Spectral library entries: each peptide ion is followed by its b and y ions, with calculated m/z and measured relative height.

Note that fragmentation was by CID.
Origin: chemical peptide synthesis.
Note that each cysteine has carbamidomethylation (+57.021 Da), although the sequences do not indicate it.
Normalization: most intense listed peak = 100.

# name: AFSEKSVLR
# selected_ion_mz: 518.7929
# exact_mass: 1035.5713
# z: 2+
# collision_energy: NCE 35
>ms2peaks
175.119:6 = y1
219.113:12 = b2
282.145:1 = b5++
288.203:13 = y2
301.703:6 = y5++
306.145:7 = b3
325.661:1 = b6++
366.224:3 = y6++
375.195:1 = b7++
387.271:8 = y3
409.740:100 = y7++
431.737:1 = b8++
435.187:4 = b4
474.303:61 = y4
483.274:36 = y8++
563.282:3 = b5
602.398:44 = y5
650.314:3 = b6
731.441:24 = y6
749.383:3 = b7
818.473:62 = y7
862.467:9 = b8
965.541:1 = y8

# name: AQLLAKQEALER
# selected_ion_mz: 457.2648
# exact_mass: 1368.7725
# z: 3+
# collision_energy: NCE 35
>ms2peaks
152.584:1 = y2++
175.119:4 = y1
200.103:100 = b2
209.126:2 = y3++
244.645:2 = y4++
304.162:11 = y2
309.166:1 = y5++
313.187:50 = b3
313.205:50 = b6++
373.196:6 = y6++
377.235:10 = b7++
417.246:31 = y3
426.271:18 = b4
437.243:23 = y7++
472.762:89 = y8++
477.274:15 = b9++
488.283:27 = y4
497.308:10 = b5
533.816:3 = b10++
585.846:4 = y10++
598.338:2 = b11++
617.325:15 = y5
625.403:6 = b6
649.875:5 = y11++
745.384:7 = y6
753.462:2 = b7
873.479:1 = y7
882.504:1 = b8
944.516:1 = y8
953.541:1 = b9

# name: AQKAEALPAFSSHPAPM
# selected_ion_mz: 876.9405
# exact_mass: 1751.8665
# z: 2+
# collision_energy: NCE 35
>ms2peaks
247.111:1 = y2
318.148:1 = y3
328.198:1 = b3
399.235:3 = b4
405.229:1 = b8++
415.201:5 = y4
437.200:1 = y8++
514.282:4 = b10++
521.245:1 = y10++
528.278:5 = b5
552.260:2 = y5
599.315:8 = b6
601.314:1 = b12++
613.305:1 = y12++
639.292:3 = y6
669.844:3 = b13++
712.399:50 = b7
713.345:13 = y14++
718.370:3 = b14++
726.324:10 = y7
753.889:40 = b15++
777.393:18 = y15++
802.415:7 = b16++
809.452:5 = b8
841.422:4 = y16++
880.489:1 = b9
944.429:3 = y9
1027.557:7 = b10
1041.482:100 = y10
1114.589:2 = b11
1154.566:15 = y11
1201.621:2 = b12
1225.603:11 = y12
1338.680:16 = b13
1354.646:9 = y13
1425.683:10 = y14
1435.733:1 = b14
1506.770:6 = b15
1553.778:1 = y15

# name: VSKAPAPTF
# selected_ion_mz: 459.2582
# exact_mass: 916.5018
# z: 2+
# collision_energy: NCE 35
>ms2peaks
166.086:35 = y1
187.108:31 = b2
242.150:1 = b5++
267.134:15 = y2
315.203:16 = b3
326.195:14 = b7++
364.187:100 = y3
366.208:1 = y7++
376.719:95 = b8++
386.240:60 = b4
409.724:3 = y8++
435.224:13 = y4
483.293:15 = b5
532.277:39 = y5
554.330:99 = b6
603.314:29 = y6
651.382:18 = b7
731.409:94 = y7
752.430:64 = b8
818.441:53 = y8

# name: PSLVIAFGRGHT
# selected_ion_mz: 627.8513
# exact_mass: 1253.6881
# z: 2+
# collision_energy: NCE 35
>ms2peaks
185.092:3 = b2
257.124:1 = y2
298.176:23 = b3
314.146:3 = y3
337.672:1 = y6++
373.191:1 = y7++
397.245:41 = b4
429.733:3 = y8++
470.247:6 = y4
471.282:2 = b9++
479.267:3 = y9++
499.793:2 = b10++
510.329:22 = b5
527.268:50 = y5
535.809:18 = y10++
568.322:74 = b11++
579.325:12 = y11++
581.366:23 = b6
674.337:58 = y6
728.434:13 = b7
745.374:100 = y7
785.456:2 = b8
858.458:92 = y8
941.557:14 = b9
957.526:21 = y9
998.578:8 = b10
1070.611:3 = y10
1135.637:1 = b11
1157.643:2 = y11

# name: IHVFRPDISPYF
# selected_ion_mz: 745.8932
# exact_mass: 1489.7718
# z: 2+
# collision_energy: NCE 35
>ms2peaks
251.150:30 = b2
329.150:12 = y2
350.219:25 = b3
426.202:46 = y3
433.238:3 = b7++
489.780:2 = b8++
497.287:4 = b4
513.234:32 = y4
533.296:8 = b9++
571.287:1 = y9++
581.822:29 = b10++
620.822:1 = y10++
626.318:4 = y5
653.388:33 = b5
663.354:58 = b11++
689.351:53 = y11++
750.441:1 = b6
838.398:27 = y7
865.468:23 = b7
978.552:66 = b8
994.499:14 = y8
1065.584:100 = b9
1141.568:48 = y9
1162.637:1 = b10
1240.636:90 = y10
1325.700:2 = b11
1377.695:1 = y11

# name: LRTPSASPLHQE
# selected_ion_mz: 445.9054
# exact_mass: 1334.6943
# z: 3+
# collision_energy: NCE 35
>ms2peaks
148.060:1 = y1
186.124:1 = b3++
207.093:1 = y3++
234.650:1 = b4++
263.635:1 = y4++
270.192:2 = b2
276.119:3 = y2
278.166:4 = b5++
312.161:100 = y5++
313.685:11 = b6++
355.677:45 = y6++
357.201:99 = b7++
371.240:2 = b3
391.196:15 = y7++
405.727:6 = b8++
413.178:6 = y3
462.269:4 = b9++
468.293:1 = b4
483.238:1 = y9++
526.262:8 = y4
530.799:2 = b10++
533.762:2 = y10++
555.325:9 = b5
594.828:4 = b11++
623.315:83 = y5
626.362:20 = b6
710.347:10 = y6
713.394:30 = b7
781.384:2 = y7
810.447:1 = b8

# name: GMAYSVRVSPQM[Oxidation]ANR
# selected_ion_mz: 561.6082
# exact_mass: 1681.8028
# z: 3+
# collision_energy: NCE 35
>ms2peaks
175.119:1 = y1
189.069:5 = b2
254.121:1 = y4++
260.106:7 = b3
289.162:1 = y2
318.150:1 = y5++
360.199:2 = y3
366.677:10 = y6++
383.189:2 = b7++
410.193:6 = y7++
423.170:6 = b4
432.723:3 = b8++
459.727:2 = y8++
476.239:14 = b9++
507.234:3 = y4
510.202:3 = b5
524.766:3 = b10++
537.777:5 = y9++
587.311:12 = y10++
609.270:2 = b6
630.828:42 = y11++
635.293:1 = y5
662.313:2 = b12++
697.831:2 = b13++
712.359:57 = y12++
732.346:12 = y6
747.878:100 = y13++
754.853:1 = b14++
765.371:2 = b7
813.398:1 = y14++
819.378:2 = y7
864.440:2 = b8
918.446:2 = y8
951.472:6 = b9

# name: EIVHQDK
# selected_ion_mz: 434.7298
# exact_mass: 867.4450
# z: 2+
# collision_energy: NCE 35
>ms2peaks
147.113:27 = y1
240.134:18 = b4++
243.134:18 = b2
262.140:11 = y2
264.132:21 = y4++
313.666:35 = y5++
342.202:17 = b3
361.677:39 = b6++
370.208:42 = y6++
390.198:37 = y3
527.257:100 = y4
626.326:86 = y5
722.347:27 = b6

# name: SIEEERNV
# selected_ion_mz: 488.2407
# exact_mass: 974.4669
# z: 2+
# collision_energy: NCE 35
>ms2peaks
201.123:28 = b2
232.129:3 = y2
259.140:1 = y4++
323.661:1 = y5++
330.166:9 = b3
388.183:26 = y6++
388.230:26 = y3
429.701:17 = b7++
444.725:2 = y7++
459.209:8 = b4
517.273:15 = y4
588.251:3 = b5
646.315:30 = y5
744.352:8 = b6
775.358:100 = y6
858.395:7 = b7
888.442:1 = y7

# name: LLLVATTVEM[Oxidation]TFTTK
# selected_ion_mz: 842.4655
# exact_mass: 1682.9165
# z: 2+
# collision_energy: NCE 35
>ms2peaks
248.160:3 = y2
340.259:14 = b3
349.208:20 = y3
437.205:1 = y7++
439.328:13 = b4
496.277:25 = y4
510.365:17 = b5
537.263:1 = y9++
587.787:2 = y10++
597.324:22 = y5
611.413:11 = b6
623.305:4 = y11++
672.839:4 = y12++
712.460:14 = b7
729.381:22 = y13++
744.360:24 = y6
785.923:3 = y14++
811.529:35 = b8
873.402:100 = y7
940.571:10 = b9
972.471:50 = y8
1073.518:45 = y9
1087.607:8 = b10
1174.566:58 = y10
1188.654:15 = b11
1245.603:51 = y11
1335.723:12 = b12
1344.672:15 = y12
1436.771:7 = b13
1457.756:5 = y13
1537.818:3 = b14
1570.840:1 = y14